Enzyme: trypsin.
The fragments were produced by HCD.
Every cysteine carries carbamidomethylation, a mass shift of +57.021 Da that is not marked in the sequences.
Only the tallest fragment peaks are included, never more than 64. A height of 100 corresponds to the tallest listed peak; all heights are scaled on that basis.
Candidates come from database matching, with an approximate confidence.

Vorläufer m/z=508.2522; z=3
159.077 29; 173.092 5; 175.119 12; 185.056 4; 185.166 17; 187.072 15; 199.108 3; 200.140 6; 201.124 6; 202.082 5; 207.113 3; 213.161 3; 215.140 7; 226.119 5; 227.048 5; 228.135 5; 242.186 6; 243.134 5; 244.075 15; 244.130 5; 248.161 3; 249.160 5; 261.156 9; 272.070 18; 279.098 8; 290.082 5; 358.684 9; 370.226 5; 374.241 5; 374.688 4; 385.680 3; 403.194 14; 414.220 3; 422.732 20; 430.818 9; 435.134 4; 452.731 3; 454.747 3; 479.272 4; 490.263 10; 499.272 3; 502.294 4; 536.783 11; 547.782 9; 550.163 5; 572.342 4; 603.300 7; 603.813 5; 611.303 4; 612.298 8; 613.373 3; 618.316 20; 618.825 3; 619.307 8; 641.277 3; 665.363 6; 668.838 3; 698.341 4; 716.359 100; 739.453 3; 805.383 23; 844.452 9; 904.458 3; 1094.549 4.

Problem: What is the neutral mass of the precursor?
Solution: 1521.735 Da [(m/z − 1.00728) × 3].

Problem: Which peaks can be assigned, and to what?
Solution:
y2 +NK 261.156
y3 +I 374.241
y4 +Q 502.294
y5 +Y 665.363
y7^2 +DK 454.747
y9 +AD 1094.549
y9^2 547.782
y10^2 +E 612.298
y11^2 +L 668.838
b2 +DA 187.072
y2-NH3 244.130
y10-H2O^2 603.300
a2 159.077

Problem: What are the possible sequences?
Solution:
1) DALEADDKYQINK | 0.99
Likely interfering peptide: ECYDIKPESVER (3+, m/z 508.91): y1 175.119, b2 290.082, y4 490.263, y5 619.307, y6 716.359, y7 844.452